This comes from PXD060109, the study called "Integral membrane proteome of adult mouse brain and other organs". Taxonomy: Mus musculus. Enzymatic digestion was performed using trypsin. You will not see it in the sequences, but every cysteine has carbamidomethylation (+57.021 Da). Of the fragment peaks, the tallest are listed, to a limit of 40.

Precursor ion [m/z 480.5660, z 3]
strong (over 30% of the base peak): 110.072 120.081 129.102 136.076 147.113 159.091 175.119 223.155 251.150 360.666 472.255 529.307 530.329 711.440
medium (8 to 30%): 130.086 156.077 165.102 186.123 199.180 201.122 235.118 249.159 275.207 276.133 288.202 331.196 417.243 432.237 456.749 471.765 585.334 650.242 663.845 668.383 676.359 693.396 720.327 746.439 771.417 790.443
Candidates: {"KSDGM(+15.99)DPYIELR": "99%"}
Chemical formula: C61H98N16O22S | Error: -0.0 ppm | Matched intensity: 25% | Bond coverage: 6 of 11 | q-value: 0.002 | Taxon: Mus musculus | Neutral mass: 1438.676 Da | Order taken from the database: K1-D6
What each peak is: 175.119 y1, 288.202 y2, 417.243 y3, 530.329 y4, 693.396 y5, 790.443 y6, 650.242 b6, 676.359 y5-NH3, 136.076 immonium Y